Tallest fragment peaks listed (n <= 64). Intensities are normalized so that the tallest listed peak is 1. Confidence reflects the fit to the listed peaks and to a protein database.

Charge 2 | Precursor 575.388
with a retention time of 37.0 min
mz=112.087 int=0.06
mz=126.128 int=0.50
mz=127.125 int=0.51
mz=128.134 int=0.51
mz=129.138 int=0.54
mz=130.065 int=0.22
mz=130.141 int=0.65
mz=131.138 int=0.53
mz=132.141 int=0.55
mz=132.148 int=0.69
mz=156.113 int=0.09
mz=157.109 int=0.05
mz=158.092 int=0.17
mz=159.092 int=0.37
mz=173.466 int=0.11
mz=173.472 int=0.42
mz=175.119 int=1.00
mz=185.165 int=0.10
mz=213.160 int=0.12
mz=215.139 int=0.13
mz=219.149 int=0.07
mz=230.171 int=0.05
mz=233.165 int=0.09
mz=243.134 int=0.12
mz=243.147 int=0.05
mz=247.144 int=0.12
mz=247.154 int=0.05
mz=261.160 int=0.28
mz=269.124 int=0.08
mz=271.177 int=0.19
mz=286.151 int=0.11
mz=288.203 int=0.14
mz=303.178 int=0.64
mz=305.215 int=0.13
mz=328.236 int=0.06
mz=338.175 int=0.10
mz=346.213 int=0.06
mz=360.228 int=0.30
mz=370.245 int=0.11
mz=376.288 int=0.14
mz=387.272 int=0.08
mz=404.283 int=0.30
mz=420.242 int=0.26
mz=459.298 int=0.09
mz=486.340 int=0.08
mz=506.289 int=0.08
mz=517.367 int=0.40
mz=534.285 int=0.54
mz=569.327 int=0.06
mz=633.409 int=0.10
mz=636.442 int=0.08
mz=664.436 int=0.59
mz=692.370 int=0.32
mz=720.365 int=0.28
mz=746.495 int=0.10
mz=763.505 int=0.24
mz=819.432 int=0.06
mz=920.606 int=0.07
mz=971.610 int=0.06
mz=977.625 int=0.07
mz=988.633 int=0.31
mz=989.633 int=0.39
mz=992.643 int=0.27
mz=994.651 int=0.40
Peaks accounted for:
R-NH3 immonium 112.087
y1-H2O 157.109
y1-NH3 158.092
y1 175.119
y2-NH3 271.177
y2 288.203
whole tag 305.215
FVV internal 346.213
IFV internal 360.228
y3-NH3 370.245
a1 376.288
y3 387.272
b1 404.283
IFVV internal 459.298
y4 486.340
b2 517.367
y5 633.409
a3 636.442
b3 664.436
y6 746.495
b4 763.505
Candidate: [+304.2054]-VIFVVLR (confident)
Modifications: an iTRAQ 8-plex tag on the N-terminus
Calculated monoisotopic mass: 1148.7588 Da
Explained intensity: 29%
Source protein: Asparagine--tRNA ligase, cytoplasmic (DED81, P38707)
Location: 147-153
Residues the ladder does not order: none

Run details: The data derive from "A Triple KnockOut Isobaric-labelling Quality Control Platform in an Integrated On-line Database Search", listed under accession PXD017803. Derived from Saccharomyces cerevisiae. The digest was prepared with trypsin. Precursors were fragmented using HCD.